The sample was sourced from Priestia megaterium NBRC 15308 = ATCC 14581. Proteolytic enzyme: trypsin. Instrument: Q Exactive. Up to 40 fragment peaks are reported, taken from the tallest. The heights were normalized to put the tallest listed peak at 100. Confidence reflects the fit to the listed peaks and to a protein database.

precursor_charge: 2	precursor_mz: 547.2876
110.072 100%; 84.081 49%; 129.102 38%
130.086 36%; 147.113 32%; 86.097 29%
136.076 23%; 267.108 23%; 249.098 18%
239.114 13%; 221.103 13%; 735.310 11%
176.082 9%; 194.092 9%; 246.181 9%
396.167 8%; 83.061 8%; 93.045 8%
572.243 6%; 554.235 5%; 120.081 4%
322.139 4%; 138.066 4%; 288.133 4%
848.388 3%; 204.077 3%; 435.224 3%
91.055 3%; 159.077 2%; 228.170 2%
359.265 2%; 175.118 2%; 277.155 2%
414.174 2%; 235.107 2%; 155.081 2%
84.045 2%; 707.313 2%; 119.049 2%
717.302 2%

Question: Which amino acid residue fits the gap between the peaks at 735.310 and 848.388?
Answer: The gap is 113.078, which matches leucine or isoleucine (L/I), residue mass 113.084.

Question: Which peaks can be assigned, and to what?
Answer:
| m/z | ion |
|---|---|
| 147.113 | y1 |
| 246.181 | y2 |
| 359.265 | y3 |
| 267.108 | b2 |
| 414.174 | b3 |
| 572.243 | b5 |
| 735.310 | b6 |
| 848.388 | b7 |
| 129.102 | y1-18 |
| 130.086 | y1-17 |
| 228.170 | y2-18 |
| 249.098 | b2-18 |
| 396.167 | b3-18 |
| 554.235 | b5-18 |
| 717.302 | b6-18 |
| 239.114 | a2 |
| 707.313 | a6 |
| 159.077 | internal SA |
| 235.107 | internal FS |
| 277.155 | internal YL |
| 322.139 | internal SAY |
| 435.224 | internal SAYL |
| 84.045 | imm. E-18 |
| 84.081 | imm. K-17 |
| 86.097 | imm. L/I |
| 110.072 | imm. H |
| 120.081 | imm. F |
| 136.076 | imm. Y |

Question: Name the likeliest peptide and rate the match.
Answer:
#1 HEFSAYLVK (secure, 99%)

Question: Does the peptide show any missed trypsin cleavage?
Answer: No.

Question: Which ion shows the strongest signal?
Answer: The peak at m/z 110.072 comes from imm. H, that is, the immonium ion of histidine.

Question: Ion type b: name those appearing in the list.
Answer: b2, b3, b5, b6 and b7.